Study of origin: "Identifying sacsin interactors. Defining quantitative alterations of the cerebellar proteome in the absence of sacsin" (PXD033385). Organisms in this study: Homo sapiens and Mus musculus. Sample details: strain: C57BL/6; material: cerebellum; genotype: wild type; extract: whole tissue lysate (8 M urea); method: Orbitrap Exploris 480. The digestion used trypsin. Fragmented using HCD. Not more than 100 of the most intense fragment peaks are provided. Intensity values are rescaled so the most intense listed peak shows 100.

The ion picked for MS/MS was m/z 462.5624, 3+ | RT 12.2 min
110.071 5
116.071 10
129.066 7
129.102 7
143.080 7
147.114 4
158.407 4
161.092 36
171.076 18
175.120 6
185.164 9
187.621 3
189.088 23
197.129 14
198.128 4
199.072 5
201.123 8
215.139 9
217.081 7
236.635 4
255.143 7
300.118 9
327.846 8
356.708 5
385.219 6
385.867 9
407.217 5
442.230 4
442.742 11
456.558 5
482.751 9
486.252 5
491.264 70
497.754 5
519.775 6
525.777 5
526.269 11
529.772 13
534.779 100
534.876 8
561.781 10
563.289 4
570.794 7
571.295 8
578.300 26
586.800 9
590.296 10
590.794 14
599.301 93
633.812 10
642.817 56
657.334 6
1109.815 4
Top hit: TSESPARGPSGSPR (prob. 0.99)
Calculated monoisotopic mass: 1384.6695 Da
Explained intensity: 69%
Bond coverage: 8 of 13
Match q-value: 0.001
Protein match: Cytoplasmic dynein 1 light intermediate chain 2 (Dync1li2, Q6PDL0)
Organism: Mus musculus
Neutral mass: 1384.665 Da
Order not shown by the fragments: G8-P13
Annotation: a2 = 161.092; b2-H2O = 171.076; y1 = 175.120; b2 = 189.088; internal-SE-H2O = 199.072; internal-SE = 217.081; y2-NH3 = 255.143; b3-H2O = 300.118; y8++ = 407.217; y9++ = 442.742; parent-H2O+++ = 456.558; y10-NH3++ = 482.751; y10++ = 491.264; y11-H2O++ = 525.777; y11-NH3++ = 526.269; y11++ = 534.779; y12-H2O++ = 590.296; y12-NH3++ = 590.794; y12++ = 599.301; y13-H2O++ = 633.812; y13++ = 642.817; y7 = 657.334